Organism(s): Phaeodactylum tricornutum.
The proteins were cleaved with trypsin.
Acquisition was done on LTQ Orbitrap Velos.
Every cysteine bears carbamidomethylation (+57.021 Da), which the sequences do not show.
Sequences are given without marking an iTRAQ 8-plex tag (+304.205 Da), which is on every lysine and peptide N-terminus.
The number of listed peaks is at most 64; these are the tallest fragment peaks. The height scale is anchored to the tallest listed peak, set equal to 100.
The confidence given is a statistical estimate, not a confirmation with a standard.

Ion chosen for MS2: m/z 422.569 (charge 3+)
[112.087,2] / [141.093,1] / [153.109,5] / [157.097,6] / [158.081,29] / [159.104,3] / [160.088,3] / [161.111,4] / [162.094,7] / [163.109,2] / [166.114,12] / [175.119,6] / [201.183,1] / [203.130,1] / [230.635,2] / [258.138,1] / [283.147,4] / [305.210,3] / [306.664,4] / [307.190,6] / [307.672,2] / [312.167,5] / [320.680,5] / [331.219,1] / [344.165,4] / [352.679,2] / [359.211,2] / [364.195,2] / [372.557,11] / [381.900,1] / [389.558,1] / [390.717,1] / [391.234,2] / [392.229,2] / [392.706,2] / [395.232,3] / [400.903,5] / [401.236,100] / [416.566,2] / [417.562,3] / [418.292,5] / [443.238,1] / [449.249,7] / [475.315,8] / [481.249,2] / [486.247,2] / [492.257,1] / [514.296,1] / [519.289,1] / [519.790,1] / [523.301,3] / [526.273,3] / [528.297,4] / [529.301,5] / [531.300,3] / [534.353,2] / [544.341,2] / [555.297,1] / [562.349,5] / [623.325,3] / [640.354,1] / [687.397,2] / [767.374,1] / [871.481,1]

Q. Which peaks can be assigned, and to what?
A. y1 (175.119); y2 (331.219); y2++ (166.114); y3++ (230.635); y5++ (352.679); b1 (418.292); b2 (475.315); b3 (562.349); y3-NH3 (443.238); y5-CH4SO (640.354); y5-CH4SO++ (320.680); y5-NH3++ (344.165); b3-H2O (544.341); b6-CH4SO (871.481); a3 (534.353); precursor-CH4SO+++ (401.236); precursor-H2O+++ (416.566); imm R-NH3 (112.087); intact tag (305.210)

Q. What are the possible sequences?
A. LGSPM(ox)ERR
How sure: almost certain

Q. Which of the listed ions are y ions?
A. y1, y2, y3 and y5.

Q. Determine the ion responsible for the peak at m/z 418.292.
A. m/z 418.292 represents b1, namely the first residue (L), charge 1+.

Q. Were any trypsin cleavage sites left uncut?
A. Number missed: 1, directly after R7.